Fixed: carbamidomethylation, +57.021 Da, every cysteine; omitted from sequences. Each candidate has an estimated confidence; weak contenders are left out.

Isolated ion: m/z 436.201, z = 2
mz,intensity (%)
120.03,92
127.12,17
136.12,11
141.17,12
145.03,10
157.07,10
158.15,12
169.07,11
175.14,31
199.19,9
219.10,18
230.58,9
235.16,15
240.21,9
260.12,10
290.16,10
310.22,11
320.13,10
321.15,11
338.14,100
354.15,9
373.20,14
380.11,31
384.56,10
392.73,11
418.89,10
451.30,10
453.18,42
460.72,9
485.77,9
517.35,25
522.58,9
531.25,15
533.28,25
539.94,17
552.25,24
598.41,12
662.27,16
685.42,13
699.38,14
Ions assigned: 175.14 (y1 +R) | 338.14 (y2 +Y) | 453.18 (y3 +D) | 552.25 (y4 +V) | 699.38 (y5 +F) | 320.13 (b3 +GDF) | 157.07 (y1-H2O) | 321.15 (y2-NH3) | 145.03 (a2) | 120.03 (immonium F) | 136.12 (immonium Y)
Proposed peptide: GDFVDYR
Probability: 99%
Modified residues: none; Calculated monoisotopic mass: 870.3872 Da; Bonds covered: 5 of 6; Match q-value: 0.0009; Precursor neutral mass: 870.387 Da

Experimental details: Sample organism: Methylorubrum extorquens PA1. Recorded for this sample: strain: PA1; material: bacterial cells; setting: in planta (Arabidopsis thaliana phyllosphere). The proteins underwent trypsin digestion. Fragment spectra were generated by HCD and measured on Orbitrap Fusion. The fragment scans are low resolution (about ±0.5 m/z).